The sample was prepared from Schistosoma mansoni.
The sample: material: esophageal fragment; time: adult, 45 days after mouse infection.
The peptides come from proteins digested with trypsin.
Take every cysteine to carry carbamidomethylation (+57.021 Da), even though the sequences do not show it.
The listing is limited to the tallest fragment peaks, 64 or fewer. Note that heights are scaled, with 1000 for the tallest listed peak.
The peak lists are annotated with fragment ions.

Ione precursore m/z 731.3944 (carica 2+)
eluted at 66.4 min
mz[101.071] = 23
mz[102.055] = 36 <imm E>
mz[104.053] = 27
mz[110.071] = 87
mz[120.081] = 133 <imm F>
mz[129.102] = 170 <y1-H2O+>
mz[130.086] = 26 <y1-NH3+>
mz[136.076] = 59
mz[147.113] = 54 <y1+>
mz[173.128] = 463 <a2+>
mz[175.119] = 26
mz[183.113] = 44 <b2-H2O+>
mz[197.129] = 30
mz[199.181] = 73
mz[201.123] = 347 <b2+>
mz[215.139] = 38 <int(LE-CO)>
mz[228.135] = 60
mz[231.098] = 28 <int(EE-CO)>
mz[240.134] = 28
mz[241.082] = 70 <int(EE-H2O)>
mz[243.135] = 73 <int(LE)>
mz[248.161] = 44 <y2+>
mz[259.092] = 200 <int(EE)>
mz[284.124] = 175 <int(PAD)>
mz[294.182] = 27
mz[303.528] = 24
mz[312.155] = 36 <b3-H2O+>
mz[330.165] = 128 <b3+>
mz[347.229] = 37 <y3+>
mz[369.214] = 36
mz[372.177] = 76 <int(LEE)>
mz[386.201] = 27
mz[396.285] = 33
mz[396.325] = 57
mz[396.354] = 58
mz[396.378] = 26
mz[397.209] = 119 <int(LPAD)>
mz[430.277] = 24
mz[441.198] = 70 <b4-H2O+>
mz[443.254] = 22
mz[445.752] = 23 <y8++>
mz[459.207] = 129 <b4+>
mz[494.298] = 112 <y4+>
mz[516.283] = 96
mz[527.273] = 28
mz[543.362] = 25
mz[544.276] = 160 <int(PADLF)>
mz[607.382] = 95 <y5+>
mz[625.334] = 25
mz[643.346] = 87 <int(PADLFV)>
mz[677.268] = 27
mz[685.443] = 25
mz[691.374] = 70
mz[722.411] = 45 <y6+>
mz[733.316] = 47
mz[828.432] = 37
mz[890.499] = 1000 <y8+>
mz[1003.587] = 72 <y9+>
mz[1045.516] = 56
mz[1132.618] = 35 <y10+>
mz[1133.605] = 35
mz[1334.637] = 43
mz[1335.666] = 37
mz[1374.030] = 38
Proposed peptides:
- SLEELPADLFVTK (prob. 0.99)
Monoisotopic mass: 1460.7763 Da | Error: -1.4 ppm | Share of listed intensity explained: 75% | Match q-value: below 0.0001 | Protein match: Putative splicing factor 3a (A0A3Q0KBM9) | Location: 292-304 | Species: Schistosoma mansoni | Order not fixed by the main ion series: S1-L2, P6-A7